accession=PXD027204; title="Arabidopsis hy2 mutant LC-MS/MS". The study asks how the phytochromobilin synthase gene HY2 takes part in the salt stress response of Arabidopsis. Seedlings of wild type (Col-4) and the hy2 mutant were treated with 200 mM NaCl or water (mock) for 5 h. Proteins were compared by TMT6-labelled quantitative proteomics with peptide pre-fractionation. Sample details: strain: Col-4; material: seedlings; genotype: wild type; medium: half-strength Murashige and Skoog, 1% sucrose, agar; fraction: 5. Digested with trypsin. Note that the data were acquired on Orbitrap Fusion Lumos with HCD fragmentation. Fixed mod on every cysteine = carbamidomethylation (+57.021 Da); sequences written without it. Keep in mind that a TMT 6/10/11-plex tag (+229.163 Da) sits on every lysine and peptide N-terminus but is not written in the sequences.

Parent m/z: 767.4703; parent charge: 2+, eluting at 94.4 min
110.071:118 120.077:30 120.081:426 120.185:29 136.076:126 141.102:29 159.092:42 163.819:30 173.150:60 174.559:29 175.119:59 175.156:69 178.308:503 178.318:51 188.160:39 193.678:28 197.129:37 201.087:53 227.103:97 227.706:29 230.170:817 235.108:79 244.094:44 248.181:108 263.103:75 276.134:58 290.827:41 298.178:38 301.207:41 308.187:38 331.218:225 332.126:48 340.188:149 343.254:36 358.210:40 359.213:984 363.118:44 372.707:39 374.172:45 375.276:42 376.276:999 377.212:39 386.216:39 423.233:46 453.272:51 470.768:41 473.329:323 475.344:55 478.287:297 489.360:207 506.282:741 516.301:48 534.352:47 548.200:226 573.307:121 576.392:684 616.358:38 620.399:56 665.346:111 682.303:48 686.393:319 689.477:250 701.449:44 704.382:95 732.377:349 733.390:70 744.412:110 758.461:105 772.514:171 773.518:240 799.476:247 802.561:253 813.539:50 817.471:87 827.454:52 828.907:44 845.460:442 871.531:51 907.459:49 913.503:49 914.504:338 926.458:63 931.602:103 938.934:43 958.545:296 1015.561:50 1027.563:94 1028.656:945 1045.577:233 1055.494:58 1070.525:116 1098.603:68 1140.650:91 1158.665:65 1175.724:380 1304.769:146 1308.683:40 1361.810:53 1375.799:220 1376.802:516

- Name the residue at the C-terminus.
  Lysine, written K.

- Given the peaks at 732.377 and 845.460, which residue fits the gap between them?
  Subtraction gives 113.083, which matches the residue mass of leucine or isoleucine (L/I) (113.084).

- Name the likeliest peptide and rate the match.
  EFPELLSIK (99%)

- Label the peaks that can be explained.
  - y1, 376.276
- y2, 489.360
- y3, 576.392
- y4, 689.477
- y5, 802.561
- y6, 931.602
- y7, 1028.656
- y8, 1175.724
- b1, 359.213
- b2, 506.282
- b4, 732.377
- b5, 845.460
- b6, 958.545
- b7, 1045.577
- b8, 1158.665
- b5-H2O, 827.454
- b7-H2O, 1027.563
- b8-H2O, 1140.650
- a1, 331.218
- a2, 478.287
- a4, 704.382
- a5, 817.471
- prec-H2O(2+), 758.461
- internal PE, 227.103
- internal PEL, 340.188
- internal FPE, 374.172
- internal PELL, 453.272
- imm. F, 120.081
- intact tag, 230.170